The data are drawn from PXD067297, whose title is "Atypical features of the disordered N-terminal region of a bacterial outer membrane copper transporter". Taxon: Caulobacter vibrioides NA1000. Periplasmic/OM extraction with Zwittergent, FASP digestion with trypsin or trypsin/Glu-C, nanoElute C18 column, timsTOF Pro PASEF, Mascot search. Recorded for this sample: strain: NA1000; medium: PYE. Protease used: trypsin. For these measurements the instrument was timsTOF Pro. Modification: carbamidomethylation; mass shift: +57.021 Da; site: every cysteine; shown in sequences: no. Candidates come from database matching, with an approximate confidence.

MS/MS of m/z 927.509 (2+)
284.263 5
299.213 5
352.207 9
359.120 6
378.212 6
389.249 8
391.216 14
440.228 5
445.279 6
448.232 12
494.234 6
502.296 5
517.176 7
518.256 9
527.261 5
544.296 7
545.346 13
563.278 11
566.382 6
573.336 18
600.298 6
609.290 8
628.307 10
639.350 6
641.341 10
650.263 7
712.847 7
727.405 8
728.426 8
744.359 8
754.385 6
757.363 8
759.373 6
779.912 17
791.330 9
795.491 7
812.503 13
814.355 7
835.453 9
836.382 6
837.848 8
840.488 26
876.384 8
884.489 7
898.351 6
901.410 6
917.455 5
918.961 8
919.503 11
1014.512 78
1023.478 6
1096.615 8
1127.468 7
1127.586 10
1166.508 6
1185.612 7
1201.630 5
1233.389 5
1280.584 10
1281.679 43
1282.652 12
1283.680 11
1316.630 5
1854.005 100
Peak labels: [(448.232, "y3 +CIR"), (917.455, "y8"), (1014.512, "y9 +P"), (1127.586, "y10 +I"), (1281.679, "y12 +PG"), (641.341, "y12(2+)"), (835.453, "y15(2+) +LFQ"), (445.279, "b4"), (573.336, "b5 +Q"), (727.405, "b7 +PG"), (840.488, "b8 +I"), (545.346, "a5"), (812.503, "a8"), (1854.005, "precursor")]
Call: IALFQPGIPQNVGACIR (probable, 90%)
Intensity explained: 48%
Backbone bonds with an ion: 7 of 16
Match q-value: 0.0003
Protein match: tRNA (cytidine(34)-2'-O)-methyltransferase (trmL, A0A0H3C4U6)
Protein's organism: Caulobacter vibrioides
Precursor neutral mass: 1853.003 Da